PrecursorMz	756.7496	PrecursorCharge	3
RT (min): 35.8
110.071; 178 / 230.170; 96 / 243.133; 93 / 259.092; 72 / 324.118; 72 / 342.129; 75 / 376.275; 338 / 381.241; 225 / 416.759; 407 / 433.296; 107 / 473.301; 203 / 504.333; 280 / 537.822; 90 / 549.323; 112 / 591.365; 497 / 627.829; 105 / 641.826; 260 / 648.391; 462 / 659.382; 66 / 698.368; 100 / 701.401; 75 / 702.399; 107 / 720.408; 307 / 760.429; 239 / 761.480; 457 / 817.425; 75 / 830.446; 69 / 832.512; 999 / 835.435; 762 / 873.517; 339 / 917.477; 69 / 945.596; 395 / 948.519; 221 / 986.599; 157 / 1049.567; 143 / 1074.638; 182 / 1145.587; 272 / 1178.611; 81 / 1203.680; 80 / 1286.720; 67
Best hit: [TMT6plex]-LSAAEESLDHLITLVSNAR
Reliability: highly likely, 90%
Alternative assignments: none close
PTMs: a TMT 6/10/11-plex tag on the N-terminus
Theoretical neutral mass: 2267.2324 Da
Precursor error: -2.4 ppm
Explained intensity: 21%
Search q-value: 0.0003
Protein: GID complex catalytic subunit 2 (CTHT_0073600, G0SHW4)
Residues: 21-39
Order not shown by the fragments: L1-E5, L8-D9, L14-R19
Interpreted peaks: 110.071 [immonium H], 230.170 [intact tag], 641.826 [b10++], 659.382 [y6], 698.368 [b11++], 701.401 [b5], 760.429 [y7], 830.446 [b6], 873.517 [y8], 917.477 [b7], 986.599 [y9], 1145.587 [b9]

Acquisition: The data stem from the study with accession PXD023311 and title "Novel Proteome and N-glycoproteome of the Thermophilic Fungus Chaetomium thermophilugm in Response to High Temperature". Organism of origin: Thermochaetoides thermophila. Experimental condition: strain: CGMCC 3.17990; material: mycelium; medium: CCM medium; time: 3 days growth; temperature: 30, 50 and 55 °C mixed in one TMT set; fraction: 13. Proteolytic enzyme: trypsin. Measured on Q Exactive Plus (HCD).